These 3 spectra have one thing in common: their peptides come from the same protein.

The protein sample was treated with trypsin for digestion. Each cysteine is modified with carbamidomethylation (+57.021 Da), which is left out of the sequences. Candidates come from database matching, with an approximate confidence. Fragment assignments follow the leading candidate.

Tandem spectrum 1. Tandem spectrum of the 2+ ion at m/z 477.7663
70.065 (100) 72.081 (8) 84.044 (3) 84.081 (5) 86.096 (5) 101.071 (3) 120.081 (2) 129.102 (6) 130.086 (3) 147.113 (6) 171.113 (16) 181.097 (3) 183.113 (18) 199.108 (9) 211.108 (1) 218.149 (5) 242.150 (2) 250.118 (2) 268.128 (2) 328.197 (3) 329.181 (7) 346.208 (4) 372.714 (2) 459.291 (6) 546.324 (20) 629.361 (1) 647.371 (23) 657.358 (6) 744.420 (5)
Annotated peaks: 147.113 -> y1 +K; 218.149 -> y2 +A; 346.208 -> y3 +Q; 459.291 -> y4 +L; 546.324 -> y5 +S; 647.371 -> y6 +T; 744.420 -> y7 +P; 372.714 -> y7++; 211.108 -> b2 +(-17.03)-QV; 129.102 -> y1-H2O; 130.086 -> y1-NH3; 328.197 -> y3-H2O; 329.181 -> y3-NH3; 629.361 -> y6-H2O; 84.044 -> a1; 183.113 -> a2; 171.113 -> internal-PT-CO; 181.097 -> internal-PT-H2O; 199.108 -> internal-PT; 242.150 -> internal-LQ; 70.065 -> imm P; 72.081 -> imm V; 84.081 -> imm K-NH3; 86.096 -> imm L/I; 101.071 -> imm Q
Best candidate: (-17.03)-QVPTSLQAK
Conf.: 99%

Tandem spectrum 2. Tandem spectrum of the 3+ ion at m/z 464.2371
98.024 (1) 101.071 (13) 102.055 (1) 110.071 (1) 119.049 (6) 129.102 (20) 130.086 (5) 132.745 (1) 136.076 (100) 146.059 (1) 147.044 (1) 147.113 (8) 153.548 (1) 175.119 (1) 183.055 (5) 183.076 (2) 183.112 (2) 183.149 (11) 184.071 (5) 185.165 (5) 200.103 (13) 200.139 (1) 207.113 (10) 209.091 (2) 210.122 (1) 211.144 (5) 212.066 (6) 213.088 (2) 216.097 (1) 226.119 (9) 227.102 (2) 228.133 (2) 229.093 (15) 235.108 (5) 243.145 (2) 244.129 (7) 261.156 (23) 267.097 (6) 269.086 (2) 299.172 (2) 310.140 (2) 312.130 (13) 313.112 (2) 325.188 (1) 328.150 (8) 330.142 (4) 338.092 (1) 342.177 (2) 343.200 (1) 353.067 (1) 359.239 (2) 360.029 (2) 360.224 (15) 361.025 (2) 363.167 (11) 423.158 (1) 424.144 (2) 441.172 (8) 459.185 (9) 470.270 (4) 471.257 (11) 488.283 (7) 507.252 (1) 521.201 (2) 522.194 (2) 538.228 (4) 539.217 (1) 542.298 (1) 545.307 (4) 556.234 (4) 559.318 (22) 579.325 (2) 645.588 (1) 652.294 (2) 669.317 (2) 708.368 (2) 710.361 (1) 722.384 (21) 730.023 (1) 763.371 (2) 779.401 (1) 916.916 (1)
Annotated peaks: 147.113 -> y1 +K; 261.156 -> y2 +N; 360.224 -> y3 +V; 488.283 -> y4 +Q; 559.318 -> y5 +A; 722.384 -> y6 +Y; 229.093 -> b2 +NN; 330.142 -> b3 +T; 459.185 -> b4 +E; 556.234 -> b5 +P; 669.317 -> b6 +I; 129.102 -> y1-H2O; 130.086 -> y1-NH3; 243.145 -> y2-H2O; 244.129 -> y2-NH3; 343.200 -> y3-NH3; 470.270 -> y4-H2O; 471.257 -> y4-NH3; 542.298 -> y5-NH3; 212.066 -> b2-NH3; 312.130 -> b3-H2O; 313.112 -> b3-NH3; 441.172 -> b4-H2O; 538.228 -> b5-H2O; 539.217 -> b5-NH3; 652.294 -> b6-NH3; 183.149 -> internal-PI-CO; 200.103 -> internal-AQ; 200.139 -> internal-QV-CO; 207.113 -> internal-YA-CO; 209.091 -> internal-EP-H2O; 211.144 -> internal-PI; 216.097 -> internal-NT; 227.102 -> internal-EP; 228.133 -> internal-QV; 235.108 -> internal-YA; 299.172 -> internal-AQV; 310.140 -> internal-TEP-H2O; 328.150 -> internal-TEP; 342.177 -> internal-QVN; 363.167 -> internal-YAQ; 101.071 -> imm Q; 102.055 -> imm E; 136.076 -> imm Y
Best candidate: NNTEPIYAQVNK
Conf.: 99%

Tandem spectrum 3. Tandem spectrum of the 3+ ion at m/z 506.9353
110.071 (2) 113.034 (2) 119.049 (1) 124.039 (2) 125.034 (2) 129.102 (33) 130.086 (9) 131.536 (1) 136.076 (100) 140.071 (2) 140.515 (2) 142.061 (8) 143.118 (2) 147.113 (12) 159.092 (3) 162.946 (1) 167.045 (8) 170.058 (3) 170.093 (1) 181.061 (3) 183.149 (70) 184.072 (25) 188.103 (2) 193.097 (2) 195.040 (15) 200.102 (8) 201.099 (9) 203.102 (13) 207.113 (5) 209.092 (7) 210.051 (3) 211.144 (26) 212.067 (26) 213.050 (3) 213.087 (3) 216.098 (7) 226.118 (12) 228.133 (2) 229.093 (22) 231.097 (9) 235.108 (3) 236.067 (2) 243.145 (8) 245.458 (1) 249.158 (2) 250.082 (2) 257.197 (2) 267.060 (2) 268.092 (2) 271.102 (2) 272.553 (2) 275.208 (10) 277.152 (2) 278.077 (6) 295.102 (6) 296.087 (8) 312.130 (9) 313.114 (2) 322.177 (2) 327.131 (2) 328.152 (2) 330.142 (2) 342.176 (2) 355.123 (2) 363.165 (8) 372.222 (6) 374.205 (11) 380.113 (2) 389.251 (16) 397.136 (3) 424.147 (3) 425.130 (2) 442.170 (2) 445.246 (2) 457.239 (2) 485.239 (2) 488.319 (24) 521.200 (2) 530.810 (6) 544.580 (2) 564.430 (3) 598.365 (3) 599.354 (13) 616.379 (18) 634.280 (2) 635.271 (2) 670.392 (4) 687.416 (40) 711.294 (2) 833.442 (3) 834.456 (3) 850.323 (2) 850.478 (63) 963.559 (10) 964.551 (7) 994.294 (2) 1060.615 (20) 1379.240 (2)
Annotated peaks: 147.113 -> y1 +K; 275.208 -> y2 +K; 389.251 -> y3 +N; 488.319 -> y4 +V; 616.379 -> y5 +Q; 687.416 -> y6 +A; 850.478 -> y7 +Y; 963.559 -> y8 +I; 1060.615 -> y9 +P; 530.810 -> y9++; 229.093 -> b2 +NN; 330.142 -> b3 +T; 129.102 -> y1-H2O; 130.086 -> y1-NH3; 257.197 -> y2-H2O; 372.222 -> y3-NH3; 599.354 -> y5-NH3; 670.392 -> y6-NH3; 212.067 -> b2-NH3; 312.130 -> b3-H2O; 313.114 -> b3-NH3; 201.099 -> a2; 183.149 -> internal-PI-CO; 188.103 -> internal-NT-CO; 200.102 -> internal-AQ; 203.102 -> internal-TE-CO; 207.113 -> internal-YA-CO; 211.144 -> internal-PI; 213.087 -> internal-TE-H2O; 216.098 -> internal-NT; 228.133 -> internal-QV; 231.097 -> internal-TE; 235.108 -> internal-YA; 243.145 -> internal-NK; 328.152 -> internal-TEP; 342.176 -> internal-QVN; 363.165 -> internal-YAQ; 374.205 -> internal-PIY; 445.246 -> internal-PIYA; 136.076 -> imm Y
Best candidate: NNTEPIYAQVNKK
Conf.: 99%

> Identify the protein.
CagA (cagA, Q8KZH7, Helicobacter pylori).

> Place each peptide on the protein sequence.
NNTEPIYAQVNK (881-892), NNTEPIYAQVNKK (881-893), QVPTSLQAK (1136-1144).

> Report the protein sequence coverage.
They cover 22 of 1270 residues (2%).